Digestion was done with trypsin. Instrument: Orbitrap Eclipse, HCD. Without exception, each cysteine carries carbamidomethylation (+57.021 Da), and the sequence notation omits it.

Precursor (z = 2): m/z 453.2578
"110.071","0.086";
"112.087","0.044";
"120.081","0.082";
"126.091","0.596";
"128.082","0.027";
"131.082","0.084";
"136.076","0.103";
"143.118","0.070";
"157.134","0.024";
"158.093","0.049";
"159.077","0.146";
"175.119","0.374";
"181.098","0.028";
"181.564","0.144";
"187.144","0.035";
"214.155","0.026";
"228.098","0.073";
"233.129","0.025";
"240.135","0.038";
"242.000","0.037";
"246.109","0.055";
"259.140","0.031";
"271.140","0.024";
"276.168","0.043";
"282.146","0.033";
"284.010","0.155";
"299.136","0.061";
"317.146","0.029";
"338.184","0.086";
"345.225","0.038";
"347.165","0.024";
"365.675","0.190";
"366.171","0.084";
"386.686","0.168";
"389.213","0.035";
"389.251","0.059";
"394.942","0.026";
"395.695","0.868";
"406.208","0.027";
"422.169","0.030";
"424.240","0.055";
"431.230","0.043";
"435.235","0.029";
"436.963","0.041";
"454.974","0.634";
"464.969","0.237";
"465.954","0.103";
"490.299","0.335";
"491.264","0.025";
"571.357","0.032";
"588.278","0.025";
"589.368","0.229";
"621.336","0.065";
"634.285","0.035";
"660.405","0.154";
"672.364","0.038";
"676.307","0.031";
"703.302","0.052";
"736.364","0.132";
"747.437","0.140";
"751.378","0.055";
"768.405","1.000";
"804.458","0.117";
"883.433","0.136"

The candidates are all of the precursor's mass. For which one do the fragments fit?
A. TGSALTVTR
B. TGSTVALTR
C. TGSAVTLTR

C = TGSAVTLTR. How many b and y ions match? 9 for A, 8 for B and 11 for C.

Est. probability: 99%
Peak identities:
175.119 → y1
490.299 → y4
589.368 → y5
660.405 → y6
159.077 → b2
747.437 → y7
804.458 → y8
131.082 → a2
228.098 → b3-H2O
299.136 → b4-H2O
389.251 → y3
246.109 → b3
158.093 → y1-NH3
112.087 → imm(R-NH3)
276.168 → y2
571.357 → y5-H2O
259.140 → y2-NH3
317.146 → b4